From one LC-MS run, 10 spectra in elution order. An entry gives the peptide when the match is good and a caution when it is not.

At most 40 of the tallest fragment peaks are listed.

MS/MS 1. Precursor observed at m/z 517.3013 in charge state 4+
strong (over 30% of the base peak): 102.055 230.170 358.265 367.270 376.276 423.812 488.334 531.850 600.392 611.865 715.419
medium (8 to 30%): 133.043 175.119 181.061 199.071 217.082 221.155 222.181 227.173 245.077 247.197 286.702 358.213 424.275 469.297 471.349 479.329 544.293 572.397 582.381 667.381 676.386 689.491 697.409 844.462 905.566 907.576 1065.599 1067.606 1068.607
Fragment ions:
y1	376.276
y2++	367.270
y3++	423.812
y4++	488.334
y5++	531.850
y6++	611.865
y7++	676.386
b2	471.349
b3	600.392
b4	715.419
b4++	358.213
b5	844.462
y1-H2O	358.265
y4-H2O++	479.329
y7-H2O++	667.381
b2-H2O++	227.173
b3-H2O	582.381
b4-H2O	697.409
a3	572.397
internal SE-H2O	199.071
internal SE	217.082
internal ED	245.077
immonium E	102.055
immonium C(cam)	133.043
intact tag	230.170
Best hit: K[TMT6plex]LEDEC[Carbamidomethyl]SELK[TMT6plex]K[TMT6plex]
Probability: 90%
Other possibilities: [TMT6plex]-KLEDEC[Carbamidomethyl]SELK[TMT6plex]K[TMT6plex] (confidence 5%)
Localization is not certain.
Precursor error: +3.1 ppm
Explained intensity: 80%
Backbone bonds with an ion: 9 of 10

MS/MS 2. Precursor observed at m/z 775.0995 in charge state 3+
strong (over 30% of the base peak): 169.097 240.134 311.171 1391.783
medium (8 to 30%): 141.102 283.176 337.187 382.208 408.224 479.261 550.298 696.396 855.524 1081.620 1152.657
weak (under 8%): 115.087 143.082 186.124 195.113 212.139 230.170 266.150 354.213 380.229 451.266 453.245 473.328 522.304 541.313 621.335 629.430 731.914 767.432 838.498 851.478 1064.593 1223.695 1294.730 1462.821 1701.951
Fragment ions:
y7++	522.304
y10	1294.730
y11	1391.783
y11++	696.396
intact tag	230.170
Best hit: [TMT6plex]-GEPGFRGPPGPYGRPGHK[TMT6plex] as its M+2 isotope
Probability: 45%

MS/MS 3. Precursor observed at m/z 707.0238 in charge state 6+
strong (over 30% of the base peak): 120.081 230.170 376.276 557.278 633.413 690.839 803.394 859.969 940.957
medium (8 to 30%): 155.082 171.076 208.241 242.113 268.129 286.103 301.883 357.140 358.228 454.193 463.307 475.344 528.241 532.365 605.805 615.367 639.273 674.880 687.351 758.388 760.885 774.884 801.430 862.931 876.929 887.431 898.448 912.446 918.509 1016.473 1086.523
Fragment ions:
y1	376.276
y2	475.344
y3	532.365
y4	633.413
y7	918.509
b2	358.228
b10++	557.278
b11++	605.805
b13++	690.839
b15++	774.884
b16++	803.394
b17++	876.929
b18++	912.446
b19++	940.957
internal GP	155.082
internal P[Oxidation]G	171.076
internal QP[Oxidation]	242.113
internal GPP[Oxidation]	268.129
internal P[Oxidation]GD	286.103
internal AP[Oxidation]GD	357.140
internal AK[TMT6plex]GE	615.367
immonium F	120.081
intact tag	230.170
Best hit: [TMT6plex]-GAP[Oxidation]GDRGEAGPP[Oxidation]GPAGFAGP[Oxidation]P[Oxidation]GADGQP[Oxidation]GAK[TMT6plex]GEP[Oxidation]GDTGVK[TMT6plex]
Probability: 35%

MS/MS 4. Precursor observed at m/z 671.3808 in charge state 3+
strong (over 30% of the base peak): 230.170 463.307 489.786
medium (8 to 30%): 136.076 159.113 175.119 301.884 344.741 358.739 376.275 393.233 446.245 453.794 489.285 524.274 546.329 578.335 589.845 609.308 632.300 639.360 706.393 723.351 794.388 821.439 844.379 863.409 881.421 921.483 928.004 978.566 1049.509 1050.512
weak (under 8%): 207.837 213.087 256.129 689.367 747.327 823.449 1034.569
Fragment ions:
y1	376.275
y2	463.307
y3	578.335
y4	706.393
y6	921.483
y7	1034.569
b2++	358.739
b4	978.566
b4++	489.786
b5++	546.329
b6++	589.845
y4-NH3	689.367
intact tag	230.170
Best hit: [TMT6plex]-K[TMT6plex]EFDISQQN[Deamidated]SK[TMT6plex]
Probability: 99%
Precursor error: +0.6 ppm
Explained intensity: 51%
Backbone bonds with an ion: 8 of 10

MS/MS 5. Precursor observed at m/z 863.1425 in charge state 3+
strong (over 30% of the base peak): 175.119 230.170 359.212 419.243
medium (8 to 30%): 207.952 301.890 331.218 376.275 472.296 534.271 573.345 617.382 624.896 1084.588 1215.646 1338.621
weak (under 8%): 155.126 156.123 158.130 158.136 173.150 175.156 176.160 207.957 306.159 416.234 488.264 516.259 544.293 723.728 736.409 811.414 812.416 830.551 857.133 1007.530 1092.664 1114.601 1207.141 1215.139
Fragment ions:
y1	175.119
y2	306.159
y3	419.243
y4	534.271
y6++	624.896
y12++	1007.530
y14++	1114.601
b1	359.212
b2	472.296
b3	573.345
b4	736.409
b9	1338.621
b12++	1084.588
y4-H2O	516.259
a1	331.218
prec-NH3+++	857.133
internal DK[TMT6plex]K[TMT6plex]	830.551
intact tag	230.170
Best hit: [TMT6plex]-ELTYQTEEDK[TMT6plex]K[TMT6plex]N[Deamidated]LMR as its M+1 isotope
Probability: 90%
Explained intensity: 71%
Backbone bonds with an ion: 9 of 14

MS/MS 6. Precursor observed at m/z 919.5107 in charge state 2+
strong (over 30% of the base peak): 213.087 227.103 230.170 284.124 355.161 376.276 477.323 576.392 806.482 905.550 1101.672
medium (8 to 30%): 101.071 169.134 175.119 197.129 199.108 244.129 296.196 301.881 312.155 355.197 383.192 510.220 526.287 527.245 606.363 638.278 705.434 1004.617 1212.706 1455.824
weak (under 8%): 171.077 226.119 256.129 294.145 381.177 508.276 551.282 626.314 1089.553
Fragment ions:
y1	376.276
y2	477.323
y3	576.392
y4	705.434
y5	806.482
y6	905.550
y7	1004.617
y8	1101.672
y11	1455.824
b2	197.129
b3	312.155
b4	383.192
y9-NH3	1212.706
y9-H2O++	606.363
b3-H2O	294.145
a2	169.134
a4	355.197
internal PE-CO	199.108
internal PD	213.087
internal QP	226.119
internal PE	227.103
internal PDA	284.124
internal PVV	296.196
internal PEQ	355.161
internal PDAP	381.177
internal PDAPE	510.220
internal PVVTE	526.287
internal PEQPV	551.282
internal PDAPEQ	638.278
immonium Q	101.071
intact tag	230.170
Best hit: VPDAPEQPVVTEVTK[TMT6plex]
Probability: 99%
Precursor error: +1.8 ppm
Explained intensity: 91%
Backbone bonds with an ion: 11 of 14

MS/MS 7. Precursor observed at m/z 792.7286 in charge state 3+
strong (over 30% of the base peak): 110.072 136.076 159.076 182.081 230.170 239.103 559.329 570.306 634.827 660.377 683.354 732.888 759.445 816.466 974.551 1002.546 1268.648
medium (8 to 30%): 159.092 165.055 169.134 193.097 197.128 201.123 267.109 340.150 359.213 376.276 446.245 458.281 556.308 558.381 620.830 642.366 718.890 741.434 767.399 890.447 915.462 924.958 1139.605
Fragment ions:
y1	182.081
y2	239.103
y3	340.150
b1	359.213
b2	446.245
b3	559.329
b4	660.377
b5	759.445
b6	816.466
b7	1002.546
b8	1139.605
b8++	570.306
b9	1268.648
b9++	634.827
b10++	683.354
b11++	732.888
b15++	890.447
b4-H2O	642.366
b5-H2O	741.434
b12-H2O++	767.399
b16-H2O++	924.958
a7	974.551
internal SA	159.076
internal PV-CO	169.134
internal PV	197.128
internal SI	201.123
internal HE	267.109
immonium H	110.072
immonium Y	136.076
immonium W	159.092
intact tag	230.170
Best hit: [TMT6plex]-ESITVGWHEPVSNGGSAVTGY
Probability: 99%
Precursor error: +1.8 ppm
Explained intensity: 89%
Backbone bonds with an ion: 15 of 20
Specificity: one end was not made by the enzyme

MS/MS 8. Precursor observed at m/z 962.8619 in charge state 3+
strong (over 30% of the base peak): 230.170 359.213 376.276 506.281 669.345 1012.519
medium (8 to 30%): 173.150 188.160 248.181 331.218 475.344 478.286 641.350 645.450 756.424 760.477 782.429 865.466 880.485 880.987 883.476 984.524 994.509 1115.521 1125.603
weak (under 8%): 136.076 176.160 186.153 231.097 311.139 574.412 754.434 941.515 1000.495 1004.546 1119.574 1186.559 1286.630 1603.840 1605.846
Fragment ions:
y1	376.276
y2	475.344
y3	574.412
y4	645.450
y5	760.477
y7	1004.546
y8	1119.574
y11++	880.485
b1	359.213
b2	506.281
b3	669.345
b4	782.429
b5	883.476
b6	1012.519
b7	1125.603
b5-H2O	865.466
b6-H2O	994.509
a1	331.218
a2	478.286
a3	641.350
a4	754.434
a6	984.524
internal TE	231.097
internal FY	311.139
internal PWK[TMT6plex]D	756.424
internal PWK[TMT6plex]DED	1000.495
immonium Y	136.076
intact tag	230.170
y11++ iso1	880.987
Best hit: [TMT6plex]-EFYLTEIPWK[TMT6plex]DEDDAVVK[TMT6plex] as its M+2 isotope
Probability: 99%
Explained intensity: 87%
Backbone bonds with an ion: 14 of 17

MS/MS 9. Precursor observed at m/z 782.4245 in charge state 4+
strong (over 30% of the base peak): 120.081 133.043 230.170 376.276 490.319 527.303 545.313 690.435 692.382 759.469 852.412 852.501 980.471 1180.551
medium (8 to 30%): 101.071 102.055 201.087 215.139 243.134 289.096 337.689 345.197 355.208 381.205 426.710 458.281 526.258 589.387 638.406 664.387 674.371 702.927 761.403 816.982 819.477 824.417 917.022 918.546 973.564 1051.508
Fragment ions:
y1	376.276
y2	490.319
y3	589.387
y4	690.435
y5	819.477
y6	918.546
y7++	638.406
y8++	702.927
y9++	759.469
y10++	816.982
y11++	852.501
y12++	917.022
y13++	973.564
b1	345.197
b2	458.281
b3	545.313
b4	692.382
b5	852.412
b6	980.471
b7	1051.508
b8	1180.551
b3-H2O	527.303
b4-H2O	674.371
a4	664.387
a5	824.417
internal AE	201.087
internal EL-CO	215.139
internal EL	243.134
internal C[Carbamidomethyl]Q	289.096
immonium Q	101.071
immonium E	102.055
immonium F	120.081
immonium C(cam)	133.043
intact tag	230.170
Best hit: [TMT6plex]-DLSFC[Carbamidomethyl]QAELEADLEK[TMT6plex]VETVNK[TMT6plex] as its M+1 isotope
Probability: 99%
Explained intensity: 91%
Backbone bonds with an ion: 20 of 20

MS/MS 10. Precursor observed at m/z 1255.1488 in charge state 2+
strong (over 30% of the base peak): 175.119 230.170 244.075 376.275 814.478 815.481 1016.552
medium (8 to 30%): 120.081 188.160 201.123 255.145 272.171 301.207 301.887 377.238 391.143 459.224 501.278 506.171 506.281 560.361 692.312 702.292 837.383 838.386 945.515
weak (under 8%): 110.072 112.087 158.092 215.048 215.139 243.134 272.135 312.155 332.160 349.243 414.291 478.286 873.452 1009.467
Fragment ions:
y1	175.119
y7	814.478
b1	377.238
b2	506.281
b5	837.383
y1-NH3	158.092
y2-NH3	272.135
a1	349.243
a2	478.286
immonium R-NH3	112.087
immonium F	120.081
intact tag	230.170
y7 iso1	815.481
b5 iso1	838.386
Best hit: [TMT6plex]-FESEDLTSVVELDGLLEINR as its M+2 isotope
Probability: 40%
Other possibilities: [TMT6plex]-FESEDLTSVVELDGLLEIN[Deamidated]R as its M+1 isotope (confidence 30%)
Either deamidation, or the instrument picked a heavier isotope.

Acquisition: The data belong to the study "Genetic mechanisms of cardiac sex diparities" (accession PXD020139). The analysed material came from Mus musculus. The sample: material: heart; mixed conditions: sexes and strains or genotypes in one TMT set; fraction: 3. Digestion of the proteins employed trypsin. The instrument was Q Exactive HF, and the fragmentation method was HCD.